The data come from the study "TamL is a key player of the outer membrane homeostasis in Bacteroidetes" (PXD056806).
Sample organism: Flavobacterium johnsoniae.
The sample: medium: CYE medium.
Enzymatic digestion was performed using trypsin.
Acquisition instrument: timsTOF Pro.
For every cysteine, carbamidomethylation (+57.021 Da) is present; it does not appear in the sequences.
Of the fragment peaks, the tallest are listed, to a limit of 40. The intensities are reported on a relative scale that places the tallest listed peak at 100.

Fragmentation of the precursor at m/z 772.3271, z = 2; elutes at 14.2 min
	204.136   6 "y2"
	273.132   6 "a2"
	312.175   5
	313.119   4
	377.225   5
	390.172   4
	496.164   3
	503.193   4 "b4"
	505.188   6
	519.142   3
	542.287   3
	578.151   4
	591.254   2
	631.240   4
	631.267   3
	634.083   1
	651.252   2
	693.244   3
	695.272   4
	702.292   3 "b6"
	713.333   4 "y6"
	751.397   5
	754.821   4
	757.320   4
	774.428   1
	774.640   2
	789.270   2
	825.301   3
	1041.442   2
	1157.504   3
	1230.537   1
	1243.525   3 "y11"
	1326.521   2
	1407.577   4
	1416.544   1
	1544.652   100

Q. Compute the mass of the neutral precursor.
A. Result 1542.640 Da; calc: (m/z − 1.00728) × 2.

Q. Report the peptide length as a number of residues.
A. The peptide has 13 residues.

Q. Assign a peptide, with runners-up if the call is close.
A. HYSDQAEMYNTGK (99%)

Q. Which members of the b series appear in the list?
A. b4 and b6.

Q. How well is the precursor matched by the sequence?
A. The m/z should be 772.3277 in theory, so the error is -0.8 ppm.

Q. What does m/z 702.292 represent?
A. That's b6 at m/z 702.292, in other words the first 6 residues (HYSDQA), charge 1+.

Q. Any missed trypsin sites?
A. Zero.